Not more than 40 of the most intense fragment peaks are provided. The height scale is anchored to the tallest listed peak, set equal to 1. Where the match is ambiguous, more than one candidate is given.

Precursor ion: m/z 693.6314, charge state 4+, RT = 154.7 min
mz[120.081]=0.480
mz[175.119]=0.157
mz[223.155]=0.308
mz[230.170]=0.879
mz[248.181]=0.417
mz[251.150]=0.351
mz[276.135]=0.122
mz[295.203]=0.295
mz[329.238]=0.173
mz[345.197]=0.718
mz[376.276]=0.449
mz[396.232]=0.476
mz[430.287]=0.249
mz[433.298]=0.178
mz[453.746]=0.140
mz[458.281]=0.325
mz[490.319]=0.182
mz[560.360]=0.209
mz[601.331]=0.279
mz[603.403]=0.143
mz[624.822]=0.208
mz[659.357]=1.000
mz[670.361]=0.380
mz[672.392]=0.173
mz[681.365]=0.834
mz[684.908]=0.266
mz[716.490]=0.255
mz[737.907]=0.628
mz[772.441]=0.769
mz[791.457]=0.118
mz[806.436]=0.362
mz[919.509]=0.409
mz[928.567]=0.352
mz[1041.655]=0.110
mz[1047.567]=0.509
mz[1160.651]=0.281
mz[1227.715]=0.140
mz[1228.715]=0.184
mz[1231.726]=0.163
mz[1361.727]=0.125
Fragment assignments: 376.28 y1 +K[TMT6plex] | 433.30 y2 +G | 295.20 y3++ +R | 791.46 y5 +SD | 396.23 y5++ | 453.75 y6++ +D | 624.82 y9++ +NVE | 1361.73 y10 +L | 681.37 y10++ | 737.91 y11++ +I | 806.44 y12++ +H | 329.24 b1 +[TMT6plex]-V | 659.36 b4 +SQD | 772.44 b5 +L | 919.51 b6 +F | 1047.57 b7 +Q | 1160.65 b8 +L | 223.16 internal-LH-CO | 251.15 internal-LH | 276.14 internal-FQ | 120.08 Imm-F | 230.17 intact tag
Possible sequences: {"[TMT6plex]-VSQDLFQLHILNVEDSDRGK[TMT6plex]": "secure, 99%"}
PTMs: a TMT 6/10/11-plex tag on the N-terminus and a TMT 6/10/11-plex tag on K20 | Monoisotopic mass: 2770.5019 Da | Mass error: -2.0 ppm | Matched intensity: 66% | From protein: Immunoglobulin superfamily member 2 (CD101, Q93033) | Residues: 756-775 | Neutral mass: 2770.496 Da

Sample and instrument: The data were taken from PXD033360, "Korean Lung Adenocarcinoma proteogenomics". The sample was prepared from Homo sapiens. Conditions of this sample: material: lung tissue; clinical group: never-smoker lung adenocarcinoma without EGFR or ALK alteration; extract: tryptic peptides, high-pH reversed-phase fraction, global proteome; fraction: 4. The protein sample was treated with trypsin for digestion. MS instrument: Q Exactive | fragmentation: HCD.